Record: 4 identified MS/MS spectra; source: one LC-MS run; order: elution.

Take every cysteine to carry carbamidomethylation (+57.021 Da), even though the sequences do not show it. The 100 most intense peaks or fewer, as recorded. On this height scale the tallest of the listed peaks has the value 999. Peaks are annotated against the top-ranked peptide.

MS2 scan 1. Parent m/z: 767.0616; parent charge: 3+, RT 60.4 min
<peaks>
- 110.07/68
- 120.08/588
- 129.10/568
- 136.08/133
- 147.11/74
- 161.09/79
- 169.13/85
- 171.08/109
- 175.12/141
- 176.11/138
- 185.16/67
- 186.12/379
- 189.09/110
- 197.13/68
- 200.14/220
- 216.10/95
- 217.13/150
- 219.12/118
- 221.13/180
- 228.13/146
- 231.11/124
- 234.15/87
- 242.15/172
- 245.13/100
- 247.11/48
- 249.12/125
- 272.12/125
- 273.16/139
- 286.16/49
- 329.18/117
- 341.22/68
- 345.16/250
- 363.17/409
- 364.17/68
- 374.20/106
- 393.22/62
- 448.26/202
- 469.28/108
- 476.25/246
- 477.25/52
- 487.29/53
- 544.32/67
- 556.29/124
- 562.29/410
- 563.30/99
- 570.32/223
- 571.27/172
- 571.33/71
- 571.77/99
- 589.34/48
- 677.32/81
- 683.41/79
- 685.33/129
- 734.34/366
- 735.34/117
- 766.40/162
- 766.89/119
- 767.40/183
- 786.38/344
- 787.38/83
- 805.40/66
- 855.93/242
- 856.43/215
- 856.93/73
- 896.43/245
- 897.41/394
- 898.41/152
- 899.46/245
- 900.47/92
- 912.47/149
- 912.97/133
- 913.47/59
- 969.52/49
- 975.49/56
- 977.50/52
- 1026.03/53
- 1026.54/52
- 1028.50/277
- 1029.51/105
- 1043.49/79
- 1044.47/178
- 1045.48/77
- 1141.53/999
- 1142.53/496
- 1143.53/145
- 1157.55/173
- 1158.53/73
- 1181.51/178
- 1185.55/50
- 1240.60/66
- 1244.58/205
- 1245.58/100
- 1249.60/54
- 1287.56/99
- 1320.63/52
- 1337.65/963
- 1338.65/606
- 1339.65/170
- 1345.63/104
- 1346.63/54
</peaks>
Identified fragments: 175.12 [y1 +R], 562.29 [y5], 677.32 [y6 +D], 734.34 [y7 +G], 897.41 [y8 +Y], 1044.47 [y9 +F], 1141.53 [y10 +P], 571.27 [y10 2+], 1240.60 [y11 +V], 1337.65 [y12 +P], 805.40 [y15 2+ +SGK], 855.93 [y16 2+ +T], 912.47 [y17 2+ +I], 1026.03 [y19 2+ +NL], 249.12 [b2 +FT], 363.17 [b3 +N], 476.25 [b4 +L], 589.34 [b5 +I], 1320.63 [y12-NH3], 231.11 [b2-H2O], 345.16 [b3-H2O], 221.13 [a2], 448.26 [a4], 161.09 [int TS-CO], 169.13 [int PV-CO], 171.08 [int TS-H2O], 186.12 [int GK], 189.09 [int TS], 197.13 [int PV], 200.14 [int NL-CO], 216.10 [int TN], 217.13 [int PF-CO], 228.13 [int NL], 245.13 [int PF], 273.16 [int SGK], 329.18 [int TNL], 341.22 [int NLI], 374.20 [int TSGK], 120.08 [Imm-F], 136.08 [Imm-Y], 364.17 [b3 iso1], 477.25 [b4 iso1], 563.30 [y5 iso1], 571.77 [y10 2+ iso1], 735.34 [y7 iso1], 856.43 [y16 2+ iso1], 856.93 [y16 2+ iso2], 898.41 [y8 iso1], 912.97 [y17 2+ iso1], 913.47 [y17 2+ iso2], 1026.54 [y19 2+ iso1], 1045.48 [y9 iso1], 1142.53 [y10 iso1], 1143.53 [y10 iso2], 1338.65 [y12 iso1], 1339.65 [y12 iso2]
Best candidate: FTNLITSGKPVPFYGDGTTQR
Confidence: very strong, 99%
Other possibilities: none in contention
Modified residues: none
Formula: C104H159N27O32
Calculated mass: 2298.1644 Da
Bond coverage: 14 of 20
Protein match: SDR family NAD(P)-dependent oxidoreductase (GQ588_09950, A0A857DKN3)
Neutral mass: 2298.163 Da

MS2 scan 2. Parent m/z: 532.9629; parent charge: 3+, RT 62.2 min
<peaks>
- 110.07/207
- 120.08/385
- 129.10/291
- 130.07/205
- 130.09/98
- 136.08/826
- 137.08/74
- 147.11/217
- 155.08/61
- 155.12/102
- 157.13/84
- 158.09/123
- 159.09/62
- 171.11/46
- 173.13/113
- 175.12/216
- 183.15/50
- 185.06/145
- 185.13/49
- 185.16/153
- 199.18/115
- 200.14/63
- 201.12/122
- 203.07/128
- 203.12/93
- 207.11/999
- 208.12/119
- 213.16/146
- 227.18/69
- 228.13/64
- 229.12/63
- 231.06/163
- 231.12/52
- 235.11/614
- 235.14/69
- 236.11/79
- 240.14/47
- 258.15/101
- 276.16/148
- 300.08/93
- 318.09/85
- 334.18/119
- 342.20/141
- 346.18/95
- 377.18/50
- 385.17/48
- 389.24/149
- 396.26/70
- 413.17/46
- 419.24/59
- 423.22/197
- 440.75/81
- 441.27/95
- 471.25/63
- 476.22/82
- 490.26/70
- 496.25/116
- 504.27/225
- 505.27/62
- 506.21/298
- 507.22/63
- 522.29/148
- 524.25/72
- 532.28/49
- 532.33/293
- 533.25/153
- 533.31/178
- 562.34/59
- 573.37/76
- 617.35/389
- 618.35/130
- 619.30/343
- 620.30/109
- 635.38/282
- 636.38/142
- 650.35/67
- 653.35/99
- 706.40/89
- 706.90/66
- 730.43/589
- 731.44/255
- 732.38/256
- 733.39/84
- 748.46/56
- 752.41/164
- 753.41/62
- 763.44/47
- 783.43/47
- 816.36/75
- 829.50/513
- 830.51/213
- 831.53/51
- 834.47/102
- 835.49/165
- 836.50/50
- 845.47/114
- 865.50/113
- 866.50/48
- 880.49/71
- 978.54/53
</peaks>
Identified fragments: 175.12 [y1 +R], 346.18 [y3 +GN], 506.21 [y4 +C], 619.30 [y5 +L], 732.38 [y6 +L], 845.47 [y7 +L], 490.26 [y13 3+], 396.26 [b4], 653.35 [b6 +PC], 752.41 [b7 +V], 865.50 [b8 +L], 158.09 [y1-NH3], 617.35 [b11-H2O 2+], 507.22 [y4 iso1], 620.30 [y5 iso1], 733.39 [y6 iso1], 753.41 [b7 iso1], 866.50 [b8 iso1]
Best candidate: KPGLPCVLLLCGNR
Confidence: very strong, 99%
Other possibilities: none in contention
Modified residues: only the fixed ones
Formula: C69H121N21O18S2
Calculated mass: 1595.8640 Da
Bond coverage: 9 of 13
Protein match: Succinyl-CoA synthetase subunit beta (GQ588_06370, A0A857DJE4)
Neutral mass: 1595.867 Da

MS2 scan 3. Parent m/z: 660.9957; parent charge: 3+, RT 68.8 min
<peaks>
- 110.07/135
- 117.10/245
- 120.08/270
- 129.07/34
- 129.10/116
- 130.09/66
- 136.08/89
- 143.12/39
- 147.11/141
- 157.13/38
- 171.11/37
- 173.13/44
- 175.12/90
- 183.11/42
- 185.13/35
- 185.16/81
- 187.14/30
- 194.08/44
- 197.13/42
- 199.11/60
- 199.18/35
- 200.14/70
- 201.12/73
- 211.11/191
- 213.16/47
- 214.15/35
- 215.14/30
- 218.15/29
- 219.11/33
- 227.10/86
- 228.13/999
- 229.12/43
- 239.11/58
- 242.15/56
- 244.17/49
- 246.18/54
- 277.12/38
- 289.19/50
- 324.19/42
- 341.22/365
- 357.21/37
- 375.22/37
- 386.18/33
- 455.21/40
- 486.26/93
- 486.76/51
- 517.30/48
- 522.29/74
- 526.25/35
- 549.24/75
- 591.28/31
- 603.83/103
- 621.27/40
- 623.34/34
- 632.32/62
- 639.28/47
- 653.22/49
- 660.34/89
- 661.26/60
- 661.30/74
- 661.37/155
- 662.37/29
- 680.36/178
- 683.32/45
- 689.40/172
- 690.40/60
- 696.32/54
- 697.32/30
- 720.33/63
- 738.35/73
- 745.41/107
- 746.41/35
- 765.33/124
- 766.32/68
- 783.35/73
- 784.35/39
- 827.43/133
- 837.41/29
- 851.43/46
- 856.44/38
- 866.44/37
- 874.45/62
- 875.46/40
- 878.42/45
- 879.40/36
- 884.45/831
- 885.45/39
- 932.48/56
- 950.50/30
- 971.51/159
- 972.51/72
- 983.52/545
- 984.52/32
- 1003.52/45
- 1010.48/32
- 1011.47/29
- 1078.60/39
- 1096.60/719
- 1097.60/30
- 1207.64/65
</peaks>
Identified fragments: 147.11 [y1 +K], 689.40 [y7], 932.48 [y10 +GAD], 1003.52 [y11 +A], 653.22 [b5], 879.40 [b7 +IL], 129.10 [y1-H2O], 130.09 [y1-NH3], 120.08 [Imm-F], 690.40 [y7 iso1]
Best candidate: M[+15.9949]FENDILVAGADPGFGAIK
Confidence: strong, 85%
Other possibilities: none in contention
Modified residues: oxidation on M1
Formula: C89H137N21O28S
Calculated mass: 1979.9663 Da
Bond coverage: 6 of 18
Protein match: Chromosome segregation protein ParM (GQ588_07230, A0A857DGK6)
Neutral mass: 1979.965 Da

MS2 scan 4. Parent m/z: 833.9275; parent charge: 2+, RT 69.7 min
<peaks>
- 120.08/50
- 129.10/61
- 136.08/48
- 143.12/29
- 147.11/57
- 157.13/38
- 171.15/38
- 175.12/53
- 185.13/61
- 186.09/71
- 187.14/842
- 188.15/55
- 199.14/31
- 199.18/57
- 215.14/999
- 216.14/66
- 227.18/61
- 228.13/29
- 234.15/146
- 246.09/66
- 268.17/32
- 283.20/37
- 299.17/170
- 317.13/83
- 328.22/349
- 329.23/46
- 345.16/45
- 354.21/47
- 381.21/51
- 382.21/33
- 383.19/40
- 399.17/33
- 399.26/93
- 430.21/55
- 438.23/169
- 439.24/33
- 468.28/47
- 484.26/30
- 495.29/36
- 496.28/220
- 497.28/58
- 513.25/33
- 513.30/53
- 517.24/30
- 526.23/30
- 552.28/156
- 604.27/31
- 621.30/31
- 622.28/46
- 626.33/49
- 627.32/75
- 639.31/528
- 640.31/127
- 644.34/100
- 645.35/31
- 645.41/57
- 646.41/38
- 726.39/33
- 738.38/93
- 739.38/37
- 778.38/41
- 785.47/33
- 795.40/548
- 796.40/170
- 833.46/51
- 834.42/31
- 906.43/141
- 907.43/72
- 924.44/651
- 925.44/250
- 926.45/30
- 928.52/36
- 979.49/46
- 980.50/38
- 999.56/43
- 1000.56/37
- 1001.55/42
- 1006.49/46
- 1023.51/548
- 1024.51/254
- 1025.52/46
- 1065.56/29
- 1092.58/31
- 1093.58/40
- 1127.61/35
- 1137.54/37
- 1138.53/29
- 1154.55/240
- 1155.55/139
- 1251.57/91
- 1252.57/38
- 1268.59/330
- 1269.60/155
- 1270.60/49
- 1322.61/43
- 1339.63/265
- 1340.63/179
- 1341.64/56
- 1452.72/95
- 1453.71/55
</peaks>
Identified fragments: 147.11 [y1 +K], 234.15 [y2 +S], 381.21 [y3 +F], 438.23 [y4 +G], 552.28 [y5 +N], 639.31 [y6 +S], 738.38 [y7 +V], 795.40 [y8 +G], 924.44 [y9 +E], 1023.51 [y10 +V], 1154.55 [y11 +M], 1268.59 [y12 +N], 1339.63 [y13 +A], 1452.72 [y14 +L], 215.14 [b2 +TL], 328.22 [b3 +L], 399.26 [b4 +A], 513.30 [b5 +N], 644.34 [b6 +M], 129.10 [y1-H2O], 621.30 [y6-H2O], 622.28 [y6-NH3], 778.38 [y8-NH3], 906.43 [y9-H2O], 1006.49 [y10-NH3], 1251.57 [y12-NH3], 1322.61 [y13-NH3], 495.29 [b5-H2O], 496.28 [b5-NH3], 626.33 [b6-H2O], 627.32 [b6-NH3], 726.39 [b7-NH3], 187.14 [a2], 157.13 [int LA-CO], 185.13 [int LA], 186.09 [int AN], 199.18 [int LL-CO], 227.18 [int LL], 246.09 [int NM], 299.17 [int LAN], 317.13 [int ANM], 345.16 [int NMV], 430.21 [int LANM], 120.08 [Imm-F], 188.15 [a2 iso1], 216.14 [b2 iso1], 329.23 [b3 iso1], 439.24 [y4 iso1], 497.28 [b5-NH3 iso1], 640.31 [y6 iso1], 645.35 [b6 iso1], 739.38 [y7 iso1], 796.40 [y8 iso1], 907.43 [y9-H2O iso1], 925.44 [y9 iso1], 926.45 [y9 iso2], 1024.51 [y10 iso1], 1025.52 [y10 iso2], 1155.55 [y11 iso1], 1252.57 [y12-NH3 iso1], 1269.60 [y12 iso1], 1270.60 [y12 iso2], 1340.63 [y13 iso1], 1341.64 [y13 iso2], 1453.71 [y14 iso1]
Best candidate: TLLANMVEGVSNGFSK
Confidence: very strong, 99%
Other possibilities: none in contention
Modified residues: none
Formula: C72H119N19O24S
Calculated mass: 1665.8396 Da
Bond coverage: 14 of 15
Protein match: Large ribosomal subunit protein uL6 (rplF, A0A857DG94)
Neutral mass: 1665.840 Da

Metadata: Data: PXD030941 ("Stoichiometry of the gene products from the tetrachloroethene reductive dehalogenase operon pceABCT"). Source organism: Dehalobacter restrictus. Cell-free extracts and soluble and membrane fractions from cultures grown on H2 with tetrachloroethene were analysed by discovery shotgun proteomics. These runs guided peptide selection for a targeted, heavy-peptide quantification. Proteolysis: trypsin. Instrument and fragmentation method: Orbitrap Exploris 480, HCD.